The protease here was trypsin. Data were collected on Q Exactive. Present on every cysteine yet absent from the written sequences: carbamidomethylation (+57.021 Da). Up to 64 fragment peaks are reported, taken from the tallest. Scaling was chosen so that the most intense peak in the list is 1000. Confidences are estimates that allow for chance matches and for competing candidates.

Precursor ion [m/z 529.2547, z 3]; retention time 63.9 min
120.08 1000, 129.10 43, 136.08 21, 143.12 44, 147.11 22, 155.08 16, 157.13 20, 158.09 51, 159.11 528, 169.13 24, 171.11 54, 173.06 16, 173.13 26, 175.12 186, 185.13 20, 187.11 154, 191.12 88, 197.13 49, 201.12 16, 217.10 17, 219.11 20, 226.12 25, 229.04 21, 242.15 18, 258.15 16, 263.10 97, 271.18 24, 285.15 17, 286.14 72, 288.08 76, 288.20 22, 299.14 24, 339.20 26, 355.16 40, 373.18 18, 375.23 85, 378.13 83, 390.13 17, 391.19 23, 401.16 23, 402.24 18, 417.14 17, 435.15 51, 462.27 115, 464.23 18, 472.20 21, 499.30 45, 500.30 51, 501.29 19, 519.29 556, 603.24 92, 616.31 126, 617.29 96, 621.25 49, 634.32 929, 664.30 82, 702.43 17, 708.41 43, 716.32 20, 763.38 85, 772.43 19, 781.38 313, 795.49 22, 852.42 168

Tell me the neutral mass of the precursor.
From (m/z − 1.00728) × 3 we get 1584.742 Da.

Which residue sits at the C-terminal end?
R, that is, arginine.

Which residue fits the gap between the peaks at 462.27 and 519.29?
The distance between the peaks is 57.02, which fits the residue mass of glycine (G), 57.02.

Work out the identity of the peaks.
  175.12 y1 +R
  288.20 y2 +I
  375.23 y3 +S
  462.27 y4 +S
  519.29 y5 +G
  634.32 y6 +D
  781.38 y7 +F
  391.19 y7++
  852.42 y8 +A
  187.11 b2 +SV
  621.25 b6
  158.09 y1-NH3
  271.18 y2-NH3
  501.29 y5-H2O
  616.31 y6-H2O
  617.29 y6-NH3
  763.38 y7-H2O
  603.24 b6-H2O
  716.32 b7-H2O
  159.11 a2
  143.12 GL-CO internal
  157.13 LA-CO internal
  171.11 GL internal
  173.06 DG internal
  173.13 SI-CO internal
  185.13 LA internal
  191.12 AF-CO internal
  201.12 SI internal
  219.11 AF internal
  242.15 GLA internal
  263.10 FD internal
  286.14 DGL internal
  288.08 DDG internal
  378.13 FDD internal
  401.16 DDGL internal
  435.15 FDDG internal
  120.08 imm(F)

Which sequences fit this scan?
SVFDDGLAFDGSSIR
Est. probability: 0.99

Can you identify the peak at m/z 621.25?
m/z 621.25 is labelled b6, which refers to the first 6 residues (SVFDDG), charge 1+.

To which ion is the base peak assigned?
What appears at m/z 120.08 is imm(F), namely the immonium ion of phenylalanine.

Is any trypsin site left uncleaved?
Missed cleavages: none.

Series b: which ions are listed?
b2 and b6.